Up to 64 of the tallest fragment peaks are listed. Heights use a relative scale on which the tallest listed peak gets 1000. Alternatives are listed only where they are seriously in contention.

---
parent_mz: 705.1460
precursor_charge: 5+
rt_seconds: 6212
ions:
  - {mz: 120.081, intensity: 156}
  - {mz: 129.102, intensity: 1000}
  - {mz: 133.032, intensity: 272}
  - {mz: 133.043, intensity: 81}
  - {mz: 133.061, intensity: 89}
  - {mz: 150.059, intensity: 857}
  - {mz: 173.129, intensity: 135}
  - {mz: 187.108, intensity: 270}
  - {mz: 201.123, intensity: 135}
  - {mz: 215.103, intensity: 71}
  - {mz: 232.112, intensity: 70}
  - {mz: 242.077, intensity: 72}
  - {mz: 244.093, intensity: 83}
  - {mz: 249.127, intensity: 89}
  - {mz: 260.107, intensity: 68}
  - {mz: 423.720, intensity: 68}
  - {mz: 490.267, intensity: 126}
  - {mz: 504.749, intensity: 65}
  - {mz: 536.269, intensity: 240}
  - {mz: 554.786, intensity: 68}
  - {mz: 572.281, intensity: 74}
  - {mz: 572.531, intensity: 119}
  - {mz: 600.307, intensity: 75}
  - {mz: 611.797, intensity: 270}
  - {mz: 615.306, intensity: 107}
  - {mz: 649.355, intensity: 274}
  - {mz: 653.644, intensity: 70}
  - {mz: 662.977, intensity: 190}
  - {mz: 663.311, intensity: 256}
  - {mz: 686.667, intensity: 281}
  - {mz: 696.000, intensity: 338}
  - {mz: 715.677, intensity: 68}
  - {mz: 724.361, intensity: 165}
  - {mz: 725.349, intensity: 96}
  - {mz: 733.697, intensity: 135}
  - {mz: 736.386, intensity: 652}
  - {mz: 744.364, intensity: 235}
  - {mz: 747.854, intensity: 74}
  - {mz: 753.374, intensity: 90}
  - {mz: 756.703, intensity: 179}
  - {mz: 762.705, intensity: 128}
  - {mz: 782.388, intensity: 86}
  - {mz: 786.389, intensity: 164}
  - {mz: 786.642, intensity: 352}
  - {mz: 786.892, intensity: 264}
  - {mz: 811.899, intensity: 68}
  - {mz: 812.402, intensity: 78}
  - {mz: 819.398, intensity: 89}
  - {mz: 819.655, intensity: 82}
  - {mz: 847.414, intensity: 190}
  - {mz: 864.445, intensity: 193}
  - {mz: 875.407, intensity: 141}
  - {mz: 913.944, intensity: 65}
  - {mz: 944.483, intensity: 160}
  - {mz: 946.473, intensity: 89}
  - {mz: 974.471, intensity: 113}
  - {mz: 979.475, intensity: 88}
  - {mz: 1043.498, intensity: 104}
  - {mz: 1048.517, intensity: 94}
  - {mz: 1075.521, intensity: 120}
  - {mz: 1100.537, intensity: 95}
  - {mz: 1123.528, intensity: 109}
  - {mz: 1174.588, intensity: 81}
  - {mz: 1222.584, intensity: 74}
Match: DVKFFENRAN[+0.9840]GQSKGFC[+57.0215]VISLGSDQSIRMVM (leaning, 80%); or DVKFFEN[+0.9840]RANGQSKGFC[+57.0215]VISLGSDQSIRMVM (doubtful, 15%)
Localization is not certain.
Precursor neutral mass: 3520.694 Da
Peak identities for the leading candidate: immonium F = 120.081 | immonium C(cam) = 133.043 | y1 = 150.059 | int. IS-CO = 173.129 | a2 = 187.108 | int. IS = 201.123 | b2 = 215.103 | int. C[+57.0215]V-CO = 232.112 | int. EN = 244.093 | y2 = 249.127 | int. C[+57.0215]V = 260.107 | y7-H2O²⁺ = 423.720 | b4 = 490.267 | y4 = 536.269 | b10²⁺ = 611.797 | y5 = 649.355 | b17³⁺ = 662.977 | b17³⁺+i = 663.311 | b18³⁺ = 696.000 | b19³⁺ = 733.697 | y6 = 736.386 | b13²⁺ = 747.854 | b20³⁺ = 762.705 | b14²⁺ = 811.899 | b14²⁺+i = 812.402 | y7-NH3 = 847.414 | y7 = 864.445 | b16²⁺ = 913.944 | y8 = 979.475 | b18²⁺ = 1043.498 | y10 = 1123.528 | b10 = 1222.584

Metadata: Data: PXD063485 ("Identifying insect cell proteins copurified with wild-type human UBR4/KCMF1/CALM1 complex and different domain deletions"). The origin of the sample is Trichoplusia ni. Experimental condition: strain: High Five cells; material: purified recombinant human UBR4/KCMF1/CALM1 complex with copurified insect proteins; extract: HisTrap affinity and size-exclusion purification. Digestion was done with Asp-N. Acquisition: HCD on Orbitrap Exploris 480.